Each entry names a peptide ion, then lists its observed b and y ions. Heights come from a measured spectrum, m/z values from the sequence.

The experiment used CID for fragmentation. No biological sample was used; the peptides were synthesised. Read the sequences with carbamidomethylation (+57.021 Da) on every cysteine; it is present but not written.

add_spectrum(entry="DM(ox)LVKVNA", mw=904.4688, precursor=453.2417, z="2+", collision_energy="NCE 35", mzs=[204.098, 263.070, 303.166, 322.211, 351.696, 376.154, 395.728, 408.718, 431.261, 475.222, 530.330, 603.317, 643.414, 702.385, 816.428], intensities=[9, 66, 7, 2, 1, 53, 9, 35, 69, 41, 63, 3, 100, 18, 5], label=["y2", "b2", "y3", "y6 2+", "b6 2+", "b3", "y7 2+", "b7 2+", "y4", "b4", "y5", "b5", "y6", "b6", "b7"])

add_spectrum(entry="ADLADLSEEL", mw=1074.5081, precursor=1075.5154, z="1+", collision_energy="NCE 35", mzs=[486.219, 590.303, 599.304, 686.336, 705.330, 776.367, 815.378, 889.451, 944.421], intensities=[4, 4, 24, 12, 5, 3, 27, 4, 100], label=["b5", "y5", "b6", "b7", "y6", "y7", "b8", "y8", "b9"])

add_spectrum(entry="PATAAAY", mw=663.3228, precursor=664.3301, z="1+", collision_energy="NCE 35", mzs=[253.118, 270.145, 324.155, 341.182, 395.193, 412.219, 483.256, 496.240], intensities=[1, 11, 2, 14, 3, 48, 100, 6], label=["y2", "b3", "y3", "b4", "y4", "b5", "b6", "y5"])